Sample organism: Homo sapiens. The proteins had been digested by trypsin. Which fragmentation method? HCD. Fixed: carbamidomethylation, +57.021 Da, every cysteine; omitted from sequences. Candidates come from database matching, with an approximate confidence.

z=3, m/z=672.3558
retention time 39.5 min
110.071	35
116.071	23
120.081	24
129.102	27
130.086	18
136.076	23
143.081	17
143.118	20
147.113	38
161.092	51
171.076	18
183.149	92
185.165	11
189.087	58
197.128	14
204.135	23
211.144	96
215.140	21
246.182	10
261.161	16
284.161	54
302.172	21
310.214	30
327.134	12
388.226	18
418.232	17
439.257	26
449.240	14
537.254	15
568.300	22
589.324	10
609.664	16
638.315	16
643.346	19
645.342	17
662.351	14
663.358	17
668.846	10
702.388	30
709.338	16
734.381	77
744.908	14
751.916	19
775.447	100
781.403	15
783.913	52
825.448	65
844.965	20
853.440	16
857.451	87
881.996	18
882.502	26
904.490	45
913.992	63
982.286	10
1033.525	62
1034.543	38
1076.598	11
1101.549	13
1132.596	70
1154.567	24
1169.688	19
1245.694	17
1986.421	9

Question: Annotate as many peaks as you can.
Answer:
  147.113 y1 +K
  204.135 y2 +G
  537.254 y4 +WM(+15.99)
  709.338 y6 +AT
  734.381 y13^2+
  783.913 y14^2+ +V
  857.451 y15^2+ +F
  913.992 y16^2+ +L
  609.664 y16^3+
  643.346 y17^3+ +T
  189.087 b2 +ST
  302.172 b3 +L
  449.240 b4 +F
  129.102 y1-H2O
  130.086 y1-NH3
  702.388 y13-CH4SO^2+
  751.916 y14-CH4SO^2+
  825.448 y15-CH4SO^2+
  881.996 y16-CH4SO^2+
  171.076 b2-H2O
  284.161 b3-H2O
  161.092 a2
  110.071 Imm-H
  120.081 Imm-F
  882.502 y16-CH4SO^2+ M+1

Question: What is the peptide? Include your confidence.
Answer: STLFVPRLPASHATWM(+15.99)GK 0.99